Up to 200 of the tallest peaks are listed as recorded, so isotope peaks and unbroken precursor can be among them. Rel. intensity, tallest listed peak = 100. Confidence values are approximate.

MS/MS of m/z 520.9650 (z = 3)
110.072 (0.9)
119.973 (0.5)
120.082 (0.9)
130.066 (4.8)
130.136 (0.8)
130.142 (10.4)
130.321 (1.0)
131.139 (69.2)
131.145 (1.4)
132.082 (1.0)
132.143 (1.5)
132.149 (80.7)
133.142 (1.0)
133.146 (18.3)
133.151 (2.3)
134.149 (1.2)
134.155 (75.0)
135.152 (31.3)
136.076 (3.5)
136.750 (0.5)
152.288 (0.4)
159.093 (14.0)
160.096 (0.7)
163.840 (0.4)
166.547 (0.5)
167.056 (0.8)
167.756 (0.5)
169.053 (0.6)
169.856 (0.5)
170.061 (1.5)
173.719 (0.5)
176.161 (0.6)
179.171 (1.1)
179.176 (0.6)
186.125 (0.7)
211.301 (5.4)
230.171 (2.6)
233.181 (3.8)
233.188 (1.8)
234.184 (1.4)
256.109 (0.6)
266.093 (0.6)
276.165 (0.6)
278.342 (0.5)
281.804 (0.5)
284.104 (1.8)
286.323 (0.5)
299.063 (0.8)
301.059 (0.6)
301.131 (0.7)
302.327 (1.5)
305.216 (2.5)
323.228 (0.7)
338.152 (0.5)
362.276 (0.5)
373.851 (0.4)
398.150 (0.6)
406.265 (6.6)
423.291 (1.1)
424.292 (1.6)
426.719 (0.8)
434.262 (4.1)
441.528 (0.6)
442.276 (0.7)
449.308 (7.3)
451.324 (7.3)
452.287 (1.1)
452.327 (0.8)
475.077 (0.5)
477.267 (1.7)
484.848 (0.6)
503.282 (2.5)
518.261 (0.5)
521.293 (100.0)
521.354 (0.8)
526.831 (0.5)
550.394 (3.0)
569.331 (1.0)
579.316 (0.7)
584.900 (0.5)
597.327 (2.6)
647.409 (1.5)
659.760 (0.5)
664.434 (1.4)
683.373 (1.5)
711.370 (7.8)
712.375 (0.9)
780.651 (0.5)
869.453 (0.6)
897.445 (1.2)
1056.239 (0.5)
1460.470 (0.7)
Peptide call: (tmtpro)-EYNWNVK(tmtpro)
Confidence: high, 98%
Other candidates: nothing close
Chemical formula: C60[13C]14H111N13[15N]4O19
Matched intensity: 68%
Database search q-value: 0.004
Protein match: RNA polymerase II-associated factor 1 homolog (Paf1, Q8K2T8)
Position in protein: 294-300
Species: Mus musculus
Precursor neutral mass: 1559.873 Da
Order not fixed by the main ion series: none
Fragment ions: y1+ at 451.32, y2+ at 550.39, y3+ at 664.43, b1+ at 434.26, b2+ at 597.33, b3+ at 711.37, b4+ at 897.45, y3-NH3+ at 647.41, b2-H2O+ at 579.32, a1+ at 406.27, a2+ at 569.33, a3+ at 683.37, a4+ at 869.45, int(NW) at 301.13, imm(Y) at 136.08, imm(W) at 159.09, cleaved tag at 305.22, reporter at 130.14, reporter at 130.14, reporter at 131.14, reporter at 131.15, reporter at 132.14, reporter at 132.15, reporter at 133.14, reporter at 133.15, reporter at 133.15, reporter at 134.15, reporter at 134.16, reporter at 135.15, imm(W) isotope at 160.10, y1+ isotope at 452.33, b3+ isotope at 712.38

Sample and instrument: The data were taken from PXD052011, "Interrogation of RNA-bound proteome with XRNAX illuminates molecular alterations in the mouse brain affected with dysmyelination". The sample comes from Mus musculus. Proteins were cut into peptides with trypsin. The mass spectrometer used was Q Exactive HF-X, with HCD as the fragmentation method.